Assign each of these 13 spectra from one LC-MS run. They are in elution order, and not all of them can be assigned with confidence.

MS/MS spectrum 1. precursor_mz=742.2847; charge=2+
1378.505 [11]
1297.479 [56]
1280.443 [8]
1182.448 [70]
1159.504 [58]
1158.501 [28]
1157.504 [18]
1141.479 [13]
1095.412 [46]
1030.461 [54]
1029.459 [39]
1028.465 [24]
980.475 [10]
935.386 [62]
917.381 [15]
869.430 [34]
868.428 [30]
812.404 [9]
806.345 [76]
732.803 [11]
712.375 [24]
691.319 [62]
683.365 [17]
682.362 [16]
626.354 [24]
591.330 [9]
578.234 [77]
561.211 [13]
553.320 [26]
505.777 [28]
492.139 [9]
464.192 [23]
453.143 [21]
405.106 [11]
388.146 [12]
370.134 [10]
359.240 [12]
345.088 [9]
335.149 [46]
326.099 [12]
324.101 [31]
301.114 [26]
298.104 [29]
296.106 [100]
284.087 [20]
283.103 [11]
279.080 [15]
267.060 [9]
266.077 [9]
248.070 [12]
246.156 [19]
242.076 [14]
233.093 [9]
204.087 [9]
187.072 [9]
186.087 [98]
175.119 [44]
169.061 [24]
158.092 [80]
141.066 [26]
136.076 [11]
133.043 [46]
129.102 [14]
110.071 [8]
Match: NADSC(+57.02)EDINEC(+57.02)R isolated at M+1 0.99
Fragment matches: 186.087 (b2), 158.092 (a2), 578.234 (y4), 806.345 (y6), 1182.448 (y9), 935.386 (y7), 691.319 (y5), 1297.479 (y10), 1095.412 (y8), 133.043 (immonium C(cam)), 335.149 (y2), 175.119 (y1), 301.114 (b3), 169.061 (b2-NH3), 464.192 (y3), 284.087 (b3-NH3), 917.381 (y7-H2O), 561.211 (y4-NH3), 388.146 (b4), 248.070 (internal-SC(+57.02)), 405.106 (internal-C(+57.02)ED), 283.103 (b3-H2O), 370.134 (b4-H2O), 187.072 (internal-AD), 492.139 (internal-DSC(+57.02)E), 1280.443 (y10-NH3)

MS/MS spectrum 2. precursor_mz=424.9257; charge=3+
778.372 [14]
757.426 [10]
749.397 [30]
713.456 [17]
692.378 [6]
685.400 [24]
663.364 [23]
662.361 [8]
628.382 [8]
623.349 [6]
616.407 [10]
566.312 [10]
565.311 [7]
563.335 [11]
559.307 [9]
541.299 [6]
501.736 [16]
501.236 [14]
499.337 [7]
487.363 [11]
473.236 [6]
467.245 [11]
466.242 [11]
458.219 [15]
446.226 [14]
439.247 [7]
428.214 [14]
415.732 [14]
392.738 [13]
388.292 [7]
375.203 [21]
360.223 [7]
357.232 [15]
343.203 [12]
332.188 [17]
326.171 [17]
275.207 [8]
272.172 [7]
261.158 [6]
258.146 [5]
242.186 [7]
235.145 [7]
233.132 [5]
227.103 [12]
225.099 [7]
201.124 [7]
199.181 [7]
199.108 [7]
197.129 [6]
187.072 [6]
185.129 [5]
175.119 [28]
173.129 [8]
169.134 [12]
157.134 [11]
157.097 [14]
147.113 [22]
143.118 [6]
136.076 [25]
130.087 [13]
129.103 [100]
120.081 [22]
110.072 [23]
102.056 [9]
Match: KTDTLPEVLKK isolated at M+1 0.99
Fragment matches: 129.103 (y1-H2O), 147.113 (y1), 713.456 (y6), 357.232 (y6²⁺), 428.214 (b4-H2O), 446.226 (b4), 130.087 (y1-NH3), 563.335 (b10²⁺), 487.363 (y4), 616.407 (y5), 102.056 (immonium E), 559.307 (b5), 275.207 (y2), 388.292 (y3), 541.299 (b5-H2O)

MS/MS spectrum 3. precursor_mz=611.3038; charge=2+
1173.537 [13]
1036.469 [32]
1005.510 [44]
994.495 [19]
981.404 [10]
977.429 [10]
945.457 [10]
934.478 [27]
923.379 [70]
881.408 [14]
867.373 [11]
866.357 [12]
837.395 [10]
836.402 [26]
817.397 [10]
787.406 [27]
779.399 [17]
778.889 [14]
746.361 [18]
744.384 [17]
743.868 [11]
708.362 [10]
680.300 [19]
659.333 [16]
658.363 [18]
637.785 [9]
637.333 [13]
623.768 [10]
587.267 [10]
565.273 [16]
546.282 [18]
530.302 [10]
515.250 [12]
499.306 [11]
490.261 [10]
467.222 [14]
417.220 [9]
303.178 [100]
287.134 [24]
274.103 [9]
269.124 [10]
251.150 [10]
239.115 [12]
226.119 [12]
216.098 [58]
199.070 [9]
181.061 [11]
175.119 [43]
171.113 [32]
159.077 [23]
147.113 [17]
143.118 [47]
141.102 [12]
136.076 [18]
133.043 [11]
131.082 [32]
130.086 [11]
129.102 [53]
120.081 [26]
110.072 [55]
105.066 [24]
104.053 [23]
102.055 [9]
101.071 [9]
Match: SQAFEQLQNR isolated at M+1 0.99
Fragment matches: 216.098 (b2), 1005.510 (y8), 175.119 (y1), 787.406 (y6), 934.478 (y7), 120.081 (immonium F), 287.134 (b3), 658.363 (y5), 269.124 (b3-H2O), 530.302 (y4), 101.071 (immonium Q), 102.055 (immonium E), 417.220 (y3), 199.070 (b2-NH3)

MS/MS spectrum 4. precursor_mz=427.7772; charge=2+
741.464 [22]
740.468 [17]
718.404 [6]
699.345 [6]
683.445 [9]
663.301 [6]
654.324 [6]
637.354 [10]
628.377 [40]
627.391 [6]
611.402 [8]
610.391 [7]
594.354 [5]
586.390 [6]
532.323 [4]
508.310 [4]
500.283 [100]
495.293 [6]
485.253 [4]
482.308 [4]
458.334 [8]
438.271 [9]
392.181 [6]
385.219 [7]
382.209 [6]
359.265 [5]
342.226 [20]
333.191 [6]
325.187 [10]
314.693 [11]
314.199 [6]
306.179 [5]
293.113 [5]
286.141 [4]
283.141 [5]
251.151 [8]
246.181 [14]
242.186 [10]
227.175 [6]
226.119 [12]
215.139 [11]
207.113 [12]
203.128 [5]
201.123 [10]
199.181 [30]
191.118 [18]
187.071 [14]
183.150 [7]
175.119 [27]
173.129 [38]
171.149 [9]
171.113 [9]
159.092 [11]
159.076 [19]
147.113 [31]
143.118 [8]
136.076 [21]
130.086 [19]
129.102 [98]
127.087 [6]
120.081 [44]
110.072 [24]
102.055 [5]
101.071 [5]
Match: LGPQVLVK isolated at M+1 0.90
Fragment matches: 129.102 (y1-H2O), 147.113 (y1), 342.226 (y6²⁺), 130.086 (y1-NH3), 740.468 (y7), 246.181 (y2), 683.445 (y6), 171.113 (b2), 458.334 (y4), 143.118 (a2), 586.390 (y5), 495.293 (b5), 101.071 (immonium Q), 359.265 (y3)

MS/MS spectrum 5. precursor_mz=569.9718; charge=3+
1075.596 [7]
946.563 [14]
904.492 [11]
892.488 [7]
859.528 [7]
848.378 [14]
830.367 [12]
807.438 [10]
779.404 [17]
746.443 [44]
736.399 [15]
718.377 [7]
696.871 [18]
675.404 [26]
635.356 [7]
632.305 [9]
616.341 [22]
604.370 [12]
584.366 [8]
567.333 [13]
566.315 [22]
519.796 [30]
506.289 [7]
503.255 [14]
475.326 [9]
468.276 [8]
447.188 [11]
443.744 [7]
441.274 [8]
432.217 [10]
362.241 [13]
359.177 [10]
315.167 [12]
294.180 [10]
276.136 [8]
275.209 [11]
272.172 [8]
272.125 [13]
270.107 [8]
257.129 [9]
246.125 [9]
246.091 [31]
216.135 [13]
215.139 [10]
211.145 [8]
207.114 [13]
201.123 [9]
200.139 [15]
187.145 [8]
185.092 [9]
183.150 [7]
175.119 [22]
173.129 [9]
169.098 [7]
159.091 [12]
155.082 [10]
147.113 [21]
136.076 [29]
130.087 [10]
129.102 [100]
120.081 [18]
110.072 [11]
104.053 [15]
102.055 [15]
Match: AKDPGYESIAAELSKK isolated at M+1 0.99
Fragment matches: 129.102 (y1-H2O), 746.443 (y7), 136.076 (immonium Y), 675.404 (y6), 147.113 (y1), 696.871 (y13²⁺), 200.139 (b2), 102.055 (immonium E), 848.378 (b8), 946.563 (y9), 362.241 (y3), 272.125 (internal-AAE), 604.370 (y5), 830.367 (b8-H2O), 315.167 (b3), 275.209 (y2), 447.188 (internal-PGYE), 130.087 (y1-NH3), 632.305 (b6), 475.326 (y4), 270.107 (internal-DPG), 859.528 (y8), 1075.596 (y10)

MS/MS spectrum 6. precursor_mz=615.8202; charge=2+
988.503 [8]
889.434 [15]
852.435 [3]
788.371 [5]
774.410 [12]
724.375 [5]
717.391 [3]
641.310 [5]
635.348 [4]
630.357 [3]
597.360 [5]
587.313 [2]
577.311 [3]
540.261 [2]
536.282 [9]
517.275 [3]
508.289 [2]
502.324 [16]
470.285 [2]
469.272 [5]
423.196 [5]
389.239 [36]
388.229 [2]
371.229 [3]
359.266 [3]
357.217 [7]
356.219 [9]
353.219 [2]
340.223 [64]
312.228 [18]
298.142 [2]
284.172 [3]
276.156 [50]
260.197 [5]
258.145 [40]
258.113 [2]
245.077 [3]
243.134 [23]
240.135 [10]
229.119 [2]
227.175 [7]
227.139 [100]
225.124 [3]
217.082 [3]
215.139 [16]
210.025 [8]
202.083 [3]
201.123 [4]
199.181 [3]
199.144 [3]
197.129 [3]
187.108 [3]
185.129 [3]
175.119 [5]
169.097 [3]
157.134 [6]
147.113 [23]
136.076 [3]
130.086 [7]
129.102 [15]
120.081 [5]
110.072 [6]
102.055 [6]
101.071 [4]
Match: not identified

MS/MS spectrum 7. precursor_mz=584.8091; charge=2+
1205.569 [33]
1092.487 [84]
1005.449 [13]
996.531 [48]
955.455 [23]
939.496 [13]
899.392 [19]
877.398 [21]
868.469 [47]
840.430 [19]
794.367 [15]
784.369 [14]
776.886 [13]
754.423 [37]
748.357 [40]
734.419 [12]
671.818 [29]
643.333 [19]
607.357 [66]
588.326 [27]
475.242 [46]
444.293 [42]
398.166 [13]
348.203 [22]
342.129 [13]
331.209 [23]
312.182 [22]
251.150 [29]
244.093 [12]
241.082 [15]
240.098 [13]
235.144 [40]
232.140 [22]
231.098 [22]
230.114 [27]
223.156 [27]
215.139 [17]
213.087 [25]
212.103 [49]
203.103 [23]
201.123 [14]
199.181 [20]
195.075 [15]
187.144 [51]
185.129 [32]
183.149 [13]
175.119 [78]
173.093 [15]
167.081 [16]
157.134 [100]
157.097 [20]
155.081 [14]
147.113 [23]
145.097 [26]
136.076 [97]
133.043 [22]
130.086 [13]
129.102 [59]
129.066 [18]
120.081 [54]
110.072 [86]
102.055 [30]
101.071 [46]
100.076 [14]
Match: ATGANFYIVGR 0.99
Fragment matches: 136.076 (immonium Y), 175.119 (y1), 607.357 (y5), 120.081 (immonium F), 212.103 (b3-H2O), 996.531 (y9), 868.469 (y7), 444.293 (y4), 754.423 (y6), 230.114 (b3), 145.097 (a2), 331.209 (y3), 232.140 (y2), 173.093 (b2), 155.081 (b2-H2O), 398.166 (b5-NH3), 939.496 (y8)

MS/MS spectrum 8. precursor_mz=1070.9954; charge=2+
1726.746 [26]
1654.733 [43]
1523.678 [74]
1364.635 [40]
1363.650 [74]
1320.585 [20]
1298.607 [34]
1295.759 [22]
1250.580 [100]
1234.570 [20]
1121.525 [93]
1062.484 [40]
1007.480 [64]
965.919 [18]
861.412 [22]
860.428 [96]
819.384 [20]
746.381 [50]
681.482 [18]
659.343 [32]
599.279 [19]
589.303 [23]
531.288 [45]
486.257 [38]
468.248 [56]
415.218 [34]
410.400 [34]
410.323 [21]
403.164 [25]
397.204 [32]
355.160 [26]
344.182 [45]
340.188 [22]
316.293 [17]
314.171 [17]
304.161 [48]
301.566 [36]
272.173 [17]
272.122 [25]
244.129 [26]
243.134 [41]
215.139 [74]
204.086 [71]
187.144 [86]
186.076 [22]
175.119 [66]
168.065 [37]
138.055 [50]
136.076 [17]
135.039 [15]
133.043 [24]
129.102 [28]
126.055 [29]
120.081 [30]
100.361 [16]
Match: TLEAAMC(+57.02)LENFNSQNIER isolated at M+1 0.99
Fragment matches: 1250.580 (y10), 860.428 (y7), 1121.525 (y9), 187.144 (a2), 1523.678 (y12), 215.139 (b2), 1363.650 (y11), 175.119 (y1), 1007.480 (y8), 468.248 (b5-H2O), 746.381 (y6), 304.161 (y2), 531.288 (y4), 344.182 (b3), 1654.733 (y13), 243.134 (internal-LE), 486.257 (b5), 415.218 (b4), 397.204 (b4-H2O), 659.343 (y5), 120.081 (immonium F), 403.164 (internal-C(+57.02)LE), 272.122 (internal-EAA), 133.043 (immonium C(cam)), 599.279 (b6-H2O), 314.171 (internal-LEA)

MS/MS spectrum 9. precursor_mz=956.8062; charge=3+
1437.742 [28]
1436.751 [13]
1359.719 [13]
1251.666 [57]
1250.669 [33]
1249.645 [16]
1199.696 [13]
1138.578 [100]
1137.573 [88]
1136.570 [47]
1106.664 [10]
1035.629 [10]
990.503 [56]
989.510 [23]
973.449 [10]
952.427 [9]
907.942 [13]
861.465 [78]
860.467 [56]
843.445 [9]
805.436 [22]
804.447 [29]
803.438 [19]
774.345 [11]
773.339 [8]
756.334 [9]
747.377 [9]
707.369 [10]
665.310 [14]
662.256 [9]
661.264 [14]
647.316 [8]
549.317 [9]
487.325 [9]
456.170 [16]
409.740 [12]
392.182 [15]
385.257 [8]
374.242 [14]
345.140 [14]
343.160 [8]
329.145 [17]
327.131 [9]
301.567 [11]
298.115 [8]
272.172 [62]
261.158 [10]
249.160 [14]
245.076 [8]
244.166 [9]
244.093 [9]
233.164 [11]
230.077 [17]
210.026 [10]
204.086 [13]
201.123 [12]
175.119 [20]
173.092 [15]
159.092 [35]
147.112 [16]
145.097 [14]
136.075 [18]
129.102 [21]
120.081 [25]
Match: LADVDRDGMLDEDEWALANHLINIK isolated at M+2 0.80
Fragment matches: 159.092 (immonium W), 129.102 (y1-H2O), 147.112 (y1), 374.242 (y3), 973.449 (b9), 1035.629 (y9), 1106.664 (y10), 244.166 (y4²⁺), 487.325 (y4)

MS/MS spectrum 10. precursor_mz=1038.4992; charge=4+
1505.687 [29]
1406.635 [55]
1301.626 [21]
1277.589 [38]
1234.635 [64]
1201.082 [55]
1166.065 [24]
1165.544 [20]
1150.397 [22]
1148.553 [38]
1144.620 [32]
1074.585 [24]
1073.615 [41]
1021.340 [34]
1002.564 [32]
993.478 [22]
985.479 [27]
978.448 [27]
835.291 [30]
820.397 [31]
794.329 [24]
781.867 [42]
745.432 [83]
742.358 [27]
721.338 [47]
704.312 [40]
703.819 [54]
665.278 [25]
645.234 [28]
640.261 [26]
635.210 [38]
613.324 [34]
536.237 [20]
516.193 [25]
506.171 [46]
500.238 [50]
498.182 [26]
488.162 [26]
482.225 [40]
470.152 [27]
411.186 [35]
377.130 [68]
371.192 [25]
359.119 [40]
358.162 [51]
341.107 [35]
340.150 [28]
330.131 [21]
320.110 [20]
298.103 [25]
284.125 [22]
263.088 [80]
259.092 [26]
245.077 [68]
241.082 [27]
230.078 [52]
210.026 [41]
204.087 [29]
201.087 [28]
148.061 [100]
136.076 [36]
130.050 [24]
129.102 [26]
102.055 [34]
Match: ANGVNIYNFPTDDQTVADTNNVMNGHLPFAVVGSSDEVK isolated at M+1 0.50 or ANGVNIYNFPTDDQTVADTNNVMN(+0.98)GHLPFAVVGSSDEVK 0.05
Fragment matches (first sequence): 1234.635 (y12), 1201.082 (y23²⁺), 721.338 (y7), 704.312 (y7-NH3), 136.076 (immonium Y), 102.055 (immonium E), 820.397 (y8), 129.102 (y1-H2O), 993.478 (b9), 1165.544 (y22²⁺)

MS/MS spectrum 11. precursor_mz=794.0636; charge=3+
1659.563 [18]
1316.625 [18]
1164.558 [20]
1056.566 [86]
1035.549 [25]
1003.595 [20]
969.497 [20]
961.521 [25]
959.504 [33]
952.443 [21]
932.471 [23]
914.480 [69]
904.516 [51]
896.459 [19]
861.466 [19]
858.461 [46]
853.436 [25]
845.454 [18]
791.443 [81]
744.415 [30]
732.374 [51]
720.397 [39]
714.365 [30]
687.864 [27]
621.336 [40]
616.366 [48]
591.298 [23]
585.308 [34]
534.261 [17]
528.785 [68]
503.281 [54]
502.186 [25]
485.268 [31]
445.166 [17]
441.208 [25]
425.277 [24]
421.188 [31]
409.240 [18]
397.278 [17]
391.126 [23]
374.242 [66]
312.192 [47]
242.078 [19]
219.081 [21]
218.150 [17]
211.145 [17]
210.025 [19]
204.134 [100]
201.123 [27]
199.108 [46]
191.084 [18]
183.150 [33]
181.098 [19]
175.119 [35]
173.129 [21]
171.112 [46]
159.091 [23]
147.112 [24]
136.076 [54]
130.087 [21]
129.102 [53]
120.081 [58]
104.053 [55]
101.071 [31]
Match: TPLIC(+57.02)FLSMGSDPTNQIEGLGK isolated at M+2 0.99
Fragment matches: 204.134 (y2), 1056.566 (y10), 914.480 (b8-H2O), 528.785 (y10²⁺), 374.242 (y4), 120.081 (immonium F), 104.053 (immonium M), 503.281 (y5), 129.102 (y1-H2O), 732.374 (b6), 616.366 (y6), 312.192 (b3), 199.108 (b2), 171.112 (a2), 858.461 (y8), 585.308 (b5), 183.150 (internal-PL-CO), 959.504 (y9), 101.071 (immonium Q), 421.188 (internal-IC(+57.02)F), 485.268 (y5-H2O), 744.415 (y7), 714.365 (b6-H2O), 201.123 (internal-LS), 441.208 (internal-PTNQ), 147.112 (y1), 425.277 (b4), 391.126 (internal-MGSD), 173.129 (internal-LS-CO), 130.087 (y1-NH3), 219.081 (internal-SM), 181.098 (b2-H2O), 191.084 (internal-SM-CO), 845.454 (b7), 397.278 (a4), 211.145 (internal-PL)

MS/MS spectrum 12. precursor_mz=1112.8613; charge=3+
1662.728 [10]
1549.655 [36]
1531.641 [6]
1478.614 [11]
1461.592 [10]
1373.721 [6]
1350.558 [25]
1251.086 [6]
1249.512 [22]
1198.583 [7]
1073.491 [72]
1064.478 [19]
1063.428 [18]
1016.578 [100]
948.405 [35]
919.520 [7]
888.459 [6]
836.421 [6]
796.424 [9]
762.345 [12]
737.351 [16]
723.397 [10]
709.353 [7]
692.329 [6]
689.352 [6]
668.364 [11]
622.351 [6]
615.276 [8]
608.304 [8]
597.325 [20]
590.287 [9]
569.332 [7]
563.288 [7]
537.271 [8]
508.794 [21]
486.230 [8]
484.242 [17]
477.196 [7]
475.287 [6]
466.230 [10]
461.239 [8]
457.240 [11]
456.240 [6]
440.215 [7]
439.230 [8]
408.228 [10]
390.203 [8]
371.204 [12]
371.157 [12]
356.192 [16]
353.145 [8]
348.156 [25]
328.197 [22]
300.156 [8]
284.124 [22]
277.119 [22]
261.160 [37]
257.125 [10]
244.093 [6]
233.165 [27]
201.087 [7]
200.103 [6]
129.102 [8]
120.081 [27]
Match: FLFEAEVGAAGVPGE(+14.02)SLVAQTWDGEFEDHSK 0.75
Fragment matches: 1073.491 (y19²⁺), 261.160 (b2), 1549.655 (y13), 948.405 (y8), 120.081 (immonium F), 233.165 (a2), 348.156 (internal-FEA), 1350.558 (y11), 277.119 (internal-FE), 1249.512 (y10), 597.325 (internal-PGE(+14.02)SLV), 1064.478 (y19-H2O²⁺), 1063.428 (y9), 737.351 (b6), 762.345 (y6), 371.204 (y3), 1478.614 (y12), 1461.592 (y12-NH3), 257.125 (internal-GAAG), 408.228 (b3), 390.203 (internal-LFE), 615.276 (y5), 461.239 (internal-LFEA), 537.271 (b4), 300.156 (internal-AEV), 608.304 (b5), 486.230 (y4), 129.102 (y1-H2O), 709.353 (a6), 201.087 (internal-EA), 477.196 (internal-FEAE), 1531.641 (y13-H2O), 200.103 (internal-AQ), 1251.086 (y24²⁺), 836.421 (b7)

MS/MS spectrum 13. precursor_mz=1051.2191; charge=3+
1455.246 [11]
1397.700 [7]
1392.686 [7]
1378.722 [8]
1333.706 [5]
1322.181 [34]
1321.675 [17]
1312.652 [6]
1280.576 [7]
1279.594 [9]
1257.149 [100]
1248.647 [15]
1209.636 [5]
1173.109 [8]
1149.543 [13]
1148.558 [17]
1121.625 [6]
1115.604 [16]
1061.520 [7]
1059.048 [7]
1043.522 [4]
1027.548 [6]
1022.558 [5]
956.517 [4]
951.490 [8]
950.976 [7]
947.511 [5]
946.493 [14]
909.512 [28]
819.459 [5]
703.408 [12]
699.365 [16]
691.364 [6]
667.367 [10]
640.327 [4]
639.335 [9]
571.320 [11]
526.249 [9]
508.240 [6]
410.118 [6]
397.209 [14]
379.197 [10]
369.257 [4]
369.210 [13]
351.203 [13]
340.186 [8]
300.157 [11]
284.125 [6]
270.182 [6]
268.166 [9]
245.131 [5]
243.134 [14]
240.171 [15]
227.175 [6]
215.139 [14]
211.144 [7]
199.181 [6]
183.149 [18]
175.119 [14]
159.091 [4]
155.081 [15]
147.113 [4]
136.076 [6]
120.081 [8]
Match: unidentified

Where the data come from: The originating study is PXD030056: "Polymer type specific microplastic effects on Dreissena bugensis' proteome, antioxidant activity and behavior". The sample is from Dreissena rostriformis bugensis. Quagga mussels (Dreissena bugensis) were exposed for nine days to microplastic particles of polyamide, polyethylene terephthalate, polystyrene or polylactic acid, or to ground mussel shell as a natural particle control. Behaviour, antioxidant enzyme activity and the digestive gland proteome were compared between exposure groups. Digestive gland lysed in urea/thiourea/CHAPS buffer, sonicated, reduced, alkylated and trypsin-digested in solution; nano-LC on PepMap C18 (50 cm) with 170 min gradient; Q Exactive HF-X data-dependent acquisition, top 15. Sample details: material: digestive gland. Protease: trypsin. For these measurements the instrument was Q Exactive HF-X.